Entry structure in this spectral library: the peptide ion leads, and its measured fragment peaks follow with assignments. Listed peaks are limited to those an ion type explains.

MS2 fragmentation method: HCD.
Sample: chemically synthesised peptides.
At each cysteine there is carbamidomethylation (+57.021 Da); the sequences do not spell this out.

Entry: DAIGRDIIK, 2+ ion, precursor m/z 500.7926
(129.102,34.92) (y1-H2O+)
(130.086,42.42) (y1-NH3+)
(147.113,76.52) (y1+)
(159.076,25.96) (a2+)
(187.071,19.12) (b2+)
(242.186,2.73) (y2-H2O+)
(260.197,20.90) (y2+)
(272.160,2.40) (a3+)
(300.155,4.07) (b3+)
(314.656,4.89) (b6++)
(329.155,1.67) (GRD internal)
(351.218,2.78) (y6++)
(371.198,2.63) (b7++)
(373.281,13.24) (y3+)
(399.247,1.93) (y7-NH3++)
(407.761,24.17) (y7++)
(442.241,5.00) (IGRD internal)
(443.280,40.34) (y8++)
(488.311,1.88) (y4+)
(491.787,5.47) (precursor-H2O++)
(492.282,7.67) (precursor-NH3++)
(513.279,7.66) (b5+)
(611.279,2.63) (b6-NH3+)
(628.305,64.55) (b6+)
(644.414,1.81) (y5+)
(683.422,4.36) (y6-H2O+)
(684.405,11.53) (y6-NH3+)
(701.430,51.46) (y6+)
(713.394,22.06) (a7+)
(741.389,100.00) (b7+)
(796.502,1.67) (y7-H2O+)
(797.492,4.03) (y7-NH3+)
(814.514,26.22) (y7+)
(826.478,36.04) (a8+)
(836.460,1.54) (b8-H2O+)
(837.453,1.79) (b8-NH3+)
(854.473,73.09) (b8+)
Confidence: 0.99